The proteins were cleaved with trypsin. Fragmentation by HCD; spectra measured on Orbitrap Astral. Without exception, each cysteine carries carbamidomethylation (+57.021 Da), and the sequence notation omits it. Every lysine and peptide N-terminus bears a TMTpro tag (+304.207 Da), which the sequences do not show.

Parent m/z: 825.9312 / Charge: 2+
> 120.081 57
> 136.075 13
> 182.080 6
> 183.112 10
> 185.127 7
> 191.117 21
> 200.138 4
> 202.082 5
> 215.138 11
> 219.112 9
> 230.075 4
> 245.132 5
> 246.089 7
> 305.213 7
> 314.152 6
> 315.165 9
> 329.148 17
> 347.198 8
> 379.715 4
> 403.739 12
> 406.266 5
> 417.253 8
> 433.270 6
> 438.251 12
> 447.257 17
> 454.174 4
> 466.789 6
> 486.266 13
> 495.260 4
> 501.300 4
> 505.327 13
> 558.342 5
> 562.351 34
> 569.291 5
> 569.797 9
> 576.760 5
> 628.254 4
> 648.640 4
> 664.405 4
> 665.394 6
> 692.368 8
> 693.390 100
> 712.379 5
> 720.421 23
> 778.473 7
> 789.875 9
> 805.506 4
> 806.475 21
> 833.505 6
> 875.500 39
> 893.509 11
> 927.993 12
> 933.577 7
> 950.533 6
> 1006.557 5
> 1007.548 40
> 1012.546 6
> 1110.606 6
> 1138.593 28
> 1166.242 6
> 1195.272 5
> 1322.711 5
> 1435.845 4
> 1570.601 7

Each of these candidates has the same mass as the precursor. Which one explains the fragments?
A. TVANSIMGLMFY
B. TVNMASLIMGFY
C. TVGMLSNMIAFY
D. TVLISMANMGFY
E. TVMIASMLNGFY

It is C, TVGMLSNMIAFY.

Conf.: 0.99
Ion assignments:
693.39 b4
120.08 immonium F
1007.55 b7
875.50 b6-H2O
562.35 b3
1138.59 b8
806.48 b5
191.12 int. AF-CO
329.15 y2
505.33 b2
136.08 immonium Y
893.51 b6
315.17 int. LSN
219.11 int. AF
305.21 intact tag
185.13 int. IA
246.09 int. NM
665.39 a4
182.08 y1
245.13 int. ML
202.08 int. SN
1322.71 b10
406.27 b1
495.26 y4-H2O